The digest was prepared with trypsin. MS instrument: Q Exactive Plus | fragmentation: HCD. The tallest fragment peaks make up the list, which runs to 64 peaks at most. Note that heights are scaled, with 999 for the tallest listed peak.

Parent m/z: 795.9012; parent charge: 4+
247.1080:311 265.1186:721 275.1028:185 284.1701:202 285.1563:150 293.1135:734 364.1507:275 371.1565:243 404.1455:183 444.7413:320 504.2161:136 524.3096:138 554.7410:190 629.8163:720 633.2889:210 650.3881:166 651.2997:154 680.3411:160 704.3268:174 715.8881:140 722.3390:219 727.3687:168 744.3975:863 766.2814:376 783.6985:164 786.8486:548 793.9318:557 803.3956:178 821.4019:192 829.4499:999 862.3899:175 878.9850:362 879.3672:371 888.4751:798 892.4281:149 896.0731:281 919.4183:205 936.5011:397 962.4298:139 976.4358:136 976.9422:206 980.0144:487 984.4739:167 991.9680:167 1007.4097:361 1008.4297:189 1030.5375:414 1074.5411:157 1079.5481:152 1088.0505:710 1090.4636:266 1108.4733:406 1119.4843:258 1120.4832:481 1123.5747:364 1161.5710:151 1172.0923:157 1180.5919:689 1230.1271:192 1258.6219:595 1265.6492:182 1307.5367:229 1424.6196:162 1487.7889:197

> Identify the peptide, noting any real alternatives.
1) YEASSIAVNADTSDVAVGGDDQKLHIYTLK	99%

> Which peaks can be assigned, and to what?
265.1186  a2
275.1028  b2-H2O
285.1563  int. AVN
293.1135  b2
364.1507  b3
524.3096  y4
633.2889  b6-H2O
651.2997  b6
704.3268  b7-H2O
715.8881  y12 2+
722.3390  b7
744.3975  y13 2+
793.9318  y14 2+
803.3956  b8-H2O
821.4019  b8
829.4499  y15 2+
878.9850  y16 2+
936.5011  y17 2+
980.0144  y18 2+
1030.5375  y19 2+
1079.5481  y20-NH3 2+
1088.0505  y20 2+
1123.5747  y21 2+
1180.5919  y22 2+
1230.1271  y23 2+
1265.6492  y24 2+
1424.6196  b14
1487.7889  y13

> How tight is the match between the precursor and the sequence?
Taking 795.8978 as the calculated m/z, the error equals +4.2 ppm.

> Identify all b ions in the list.
b2, b3, b6, b7, b8 and b14.

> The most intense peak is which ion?
The signal at m/z 829.4499 is annotated y15 2+: the last 15 residues (AVGGDDQKLHIYTLK), charge 2+.